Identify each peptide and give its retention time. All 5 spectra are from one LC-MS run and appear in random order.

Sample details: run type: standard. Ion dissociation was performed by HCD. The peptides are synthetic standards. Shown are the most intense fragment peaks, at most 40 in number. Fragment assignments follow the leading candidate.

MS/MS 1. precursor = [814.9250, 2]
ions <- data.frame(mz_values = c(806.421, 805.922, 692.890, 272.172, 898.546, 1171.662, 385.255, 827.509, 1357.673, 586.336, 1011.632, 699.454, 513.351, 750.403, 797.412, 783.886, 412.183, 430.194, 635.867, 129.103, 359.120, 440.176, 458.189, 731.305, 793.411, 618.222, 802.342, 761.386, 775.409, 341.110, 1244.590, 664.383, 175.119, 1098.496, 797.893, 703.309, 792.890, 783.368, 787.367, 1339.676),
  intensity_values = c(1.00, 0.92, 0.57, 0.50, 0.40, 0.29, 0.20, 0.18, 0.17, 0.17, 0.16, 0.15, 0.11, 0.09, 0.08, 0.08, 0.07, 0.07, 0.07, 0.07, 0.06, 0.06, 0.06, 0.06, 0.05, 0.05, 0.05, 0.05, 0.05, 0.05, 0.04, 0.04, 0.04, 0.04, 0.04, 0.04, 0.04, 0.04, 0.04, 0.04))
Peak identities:
* 175.119 = y1
* 272.172 = y2
* 341.110 = b4-H2O
* 359.120 = b4
* 385.255 = y3
* 430.194 = a5
* 440.176 = b5-H2O
* 458.189 = b5
* 513.351 = y4
* 586.336 = y10++
* 618.222 = b6
* 635.867 = y11++
* 664.383 = y12++
* 692.890 = y13++
* 699.454 = y6
* 703.309 = a7
* 731.305 = b7
* 750.403 = y14++
* 802.342 = b8
* 805.922 = precursor-H2O++
* 806.421 = precursor-H2O++ iso1
* 827.509 = y7
* 898.546 = y8
* 1011.632 = y9
* 1098.496 = b11-H2O
* 1171.662 = y10
* 1244.590 = b12
* 1339.676 = b13-H2O
* 1357.673 = b13
Ranked matches:
#1 EDGGVC(cam)IAQSVKIPR (99%)
RT: 34.3 min

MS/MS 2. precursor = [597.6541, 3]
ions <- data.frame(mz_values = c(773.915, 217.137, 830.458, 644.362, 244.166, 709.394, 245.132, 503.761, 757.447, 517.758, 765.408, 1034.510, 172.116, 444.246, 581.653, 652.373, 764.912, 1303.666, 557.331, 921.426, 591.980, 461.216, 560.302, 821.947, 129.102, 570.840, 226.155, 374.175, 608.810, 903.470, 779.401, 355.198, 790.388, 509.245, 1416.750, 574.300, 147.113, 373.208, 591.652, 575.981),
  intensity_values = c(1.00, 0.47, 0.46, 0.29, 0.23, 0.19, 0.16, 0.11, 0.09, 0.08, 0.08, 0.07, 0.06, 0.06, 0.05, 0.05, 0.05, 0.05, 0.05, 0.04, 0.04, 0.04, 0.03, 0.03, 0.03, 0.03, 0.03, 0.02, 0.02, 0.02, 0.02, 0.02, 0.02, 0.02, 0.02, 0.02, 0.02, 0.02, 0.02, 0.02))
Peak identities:
* 129.102 = y1-H2O
* 147.113 = y1
* 217.137 = a2
* 226.155 = y2-H2O
* 244.166 = y2
* 245.132 = b2
* 355.198 = y3-H2O
* 373.208 = y3
* 374.175 = b3
* 444.246 = y4
* 461.216 = b7++
* 509.245 = b8-NH3++
* 517.758 = b8++
* 557.331 = y5
* 570.840 = y10++
* 574.300 = b9++
* 591.652 = precursor-H2O+++
* 591.980 = precursor-NH3+++
* 608.810 = b10-H2O++
* 644.362 = y6
* 652.373 = y11++
* 709.394 = y12++
* 757.447 = y7
* 764.912 = y13-H2O++
* 765.408 = y13-H2O++ iso1
* 773.915 = y13++
* 821.947 = y14-NH3++
* 830.458 = y14++
* 921.426 = b7
* 1034.510 = b8
Ranked matches:
#1 MLENYRNLLSLAEPK (99%)
RT: 46.4 min

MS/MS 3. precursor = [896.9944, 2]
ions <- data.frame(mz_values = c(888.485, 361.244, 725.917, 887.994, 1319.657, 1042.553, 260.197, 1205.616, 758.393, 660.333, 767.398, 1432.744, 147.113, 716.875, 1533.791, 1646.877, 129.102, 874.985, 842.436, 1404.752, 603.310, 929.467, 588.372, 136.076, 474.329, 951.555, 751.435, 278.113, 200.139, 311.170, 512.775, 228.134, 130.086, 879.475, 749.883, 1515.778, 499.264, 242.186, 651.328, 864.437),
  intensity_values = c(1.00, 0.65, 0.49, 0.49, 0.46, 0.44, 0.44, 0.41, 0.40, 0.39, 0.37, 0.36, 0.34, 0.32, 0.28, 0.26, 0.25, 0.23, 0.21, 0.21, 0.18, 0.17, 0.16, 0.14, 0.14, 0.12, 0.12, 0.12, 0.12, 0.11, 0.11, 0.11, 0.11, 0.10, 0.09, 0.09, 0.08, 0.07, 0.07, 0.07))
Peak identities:
* 129.102 = y1-H2O
* 130.086 = y1-NH3
* 136.076 = Imm-Y
* 147.113 = y1
* 200.139 = a2
* 228.134 = b2
* 242.186 = y2-H2O
* 260.197 = y2
* 278.113 = YN internal
* 361.244 = y3
* 474.329 = y4
* 499.264 = b4
* 512.775 = b9-H2O++
* 588.372 = y5
* 603.310 = b10++
* 651.328 = b11-H2O++
* 660.333 = b11++
* 716.875 = b12++
* 725.917 = y12++
* 751.435 = y6
* 758.393 = b13-H2O++
* 767.398 = b13++
* 842.436 = b7
* 887.994 = precursor-H2O++
* 888.485 = precursor-NH3++
* 929.467 = b8
* 951.555 = y8
* 1042.553 = b9
* 1205.616 = b10
* 1319.657 = b11
* 1404.752 = a12
* 1432.744 = b12
* 1515.778 = b13-H2O
* 1533.791 = b13
* 1646.877 = b14
Ranked matches:
#1 NLDRETLSLYNITLK (99%)
RT: 44.6 min

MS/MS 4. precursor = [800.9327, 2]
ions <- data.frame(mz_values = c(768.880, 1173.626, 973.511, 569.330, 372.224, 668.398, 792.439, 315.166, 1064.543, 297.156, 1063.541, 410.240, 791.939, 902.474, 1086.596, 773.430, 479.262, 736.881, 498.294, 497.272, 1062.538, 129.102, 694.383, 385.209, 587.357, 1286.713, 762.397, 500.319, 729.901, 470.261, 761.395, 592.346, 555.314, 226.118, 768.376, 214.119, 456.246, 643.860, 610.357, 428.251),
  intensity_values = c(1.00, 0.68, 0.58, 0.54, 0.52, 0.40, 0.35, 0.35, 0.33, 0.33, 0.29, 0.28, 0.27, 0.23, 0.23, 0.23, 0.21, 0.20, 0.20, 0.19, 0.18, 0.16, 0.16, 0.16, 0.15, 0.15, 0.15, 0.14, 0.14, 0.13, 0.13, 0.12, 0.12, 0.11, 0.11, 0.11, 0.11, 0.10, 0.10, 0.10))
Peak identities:
* 129.102 = y1-H2O
* 214.119 = b3
* 226.118 = PQ internal
* 297.156 = b4-H2O
* 315.166 = b4
* 372.224 = y3
* 410.240 = b5-H2O
* 428.251 = b5
* 497.272 = b6-H2O
* 500.319 = y4
* 587.357 = y5
* 610.357 = b7-H2O
* 643.860 = y11++
* 694.383 = y12++
* 729.901 = y13++
* 773.430 = y6
* 791.939 = precursor-H2O++
* 792.439 = precursor-H2O++ iso1
* 902.474 = y7
* 973.511 = y8
* 1086.596 = y9
* 1173.626 = y10
* 1286.713 = y11
Ranked matches:
#1 AAATISIAEWSKPQK (90%)
RT: 34.9 min

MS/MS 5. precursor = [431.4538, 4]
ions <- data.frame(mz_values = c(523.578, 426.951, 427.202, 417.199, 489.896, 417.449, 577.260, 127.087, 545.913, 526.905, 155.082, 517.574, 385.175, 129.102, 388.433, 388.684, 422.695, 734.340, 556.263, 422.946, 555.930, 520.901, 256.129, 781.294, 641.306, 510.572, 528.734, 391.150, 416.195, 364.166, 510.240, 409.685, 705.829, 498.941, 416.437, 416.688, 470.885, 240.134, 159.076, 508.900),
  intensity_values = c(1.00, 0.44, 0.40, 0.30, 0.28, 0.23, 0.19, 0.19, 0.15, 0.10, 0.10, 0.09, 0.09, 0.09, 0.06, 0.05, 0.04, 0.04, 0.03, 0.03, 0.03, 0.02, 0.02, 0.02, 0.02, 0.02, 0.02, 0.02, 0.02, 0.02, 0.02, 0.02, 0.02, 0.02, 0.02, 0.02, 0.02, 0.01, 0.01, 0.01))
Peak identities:
* 127.087 = a2
* 129.102 = y1-H2O
* 155.082 = b2
* 159.076 = TG internal
* 256.129 = b3
* 364.166 = y3
* 385.175 = y9+++
* 391.150 = y6++
* 417.199 = y14++++
* 417.449 = y14++++ iso1
* 426.951 = precursor-H2O++++
* 427.202 = precursor-NH3++++
* 470.885 = y11+++
* 489.896 = y12+++
* 523.578 = y13+++
* 528.734 = y8++
* 555.930 = y14+++
* 556.263 = y14+++ iso1
* 577.260 = y9++
* 641.306 = y10++
* 705.829 = y11++
* 734.340 = y12++
* 781.294 = y6
Ranked matches:
#1 GPTGEKPFKC(cam)QEC(cam)GK (99%)
RT: 14.1 min